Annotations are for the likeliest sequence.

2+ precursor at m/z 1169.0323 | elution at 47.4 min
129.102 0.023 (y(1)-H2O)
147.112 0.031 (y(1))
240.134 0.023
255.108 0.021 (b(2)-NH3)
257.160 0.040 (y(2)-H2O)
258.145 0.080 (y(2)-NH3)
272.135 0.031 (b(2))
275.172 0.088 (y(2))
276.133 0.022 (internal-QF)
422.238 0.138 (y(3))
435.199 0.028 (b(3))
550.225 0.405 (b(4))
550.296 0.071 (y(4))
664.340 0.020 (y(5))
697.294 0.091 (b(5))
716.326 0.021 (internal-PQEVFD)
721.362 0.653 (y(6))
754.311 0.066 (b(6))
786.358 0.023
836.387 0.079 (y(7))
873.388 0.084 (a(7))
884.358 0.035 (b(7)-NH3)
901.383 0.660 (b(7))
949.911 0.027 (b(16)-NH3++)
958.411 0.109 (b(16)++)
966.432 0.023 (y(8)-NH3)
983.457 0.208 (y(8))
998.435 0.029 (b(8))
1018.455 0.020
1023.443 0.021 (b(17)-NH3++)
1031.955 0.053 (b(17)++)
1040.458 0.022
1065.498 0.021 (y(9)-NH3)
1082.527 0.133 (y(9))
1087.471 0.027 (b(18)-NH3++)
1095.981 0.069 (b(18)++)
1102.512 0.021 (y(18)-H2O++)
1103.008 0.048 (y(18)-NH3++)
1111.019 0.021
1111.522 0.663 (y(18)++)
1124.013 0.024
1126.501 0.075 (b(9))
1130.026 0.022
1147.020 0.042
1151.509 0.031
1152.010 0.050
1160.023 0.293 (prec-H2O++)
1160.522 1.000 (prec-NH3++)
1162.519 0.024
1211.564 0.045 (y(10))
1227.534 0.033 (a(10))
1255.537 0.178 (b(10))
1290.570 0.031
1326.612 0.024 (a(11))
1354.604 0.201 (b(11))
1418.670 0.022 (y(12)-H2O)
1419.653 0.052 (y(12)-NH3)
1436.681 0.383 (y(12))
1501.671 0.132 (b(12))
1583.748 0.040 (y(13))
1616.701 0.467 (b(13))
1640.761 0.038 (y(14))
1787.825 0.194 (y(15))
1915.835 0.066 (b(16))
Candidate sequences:
  DRYDFGFPQEVFDGNQFQK (confident)
Calculated monoisotopic mass: 2336.0498 Da
Precursor mass error: +0.1 ppm
Backbone bonds with an ion: 18 of 18
Measured neutral mass: 2336.050 Da
Order not shown by the fragments: none

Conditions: Recorded for this sample: run type: standard. Method used for fragmentation: HCD. The peptides are synthetic standards.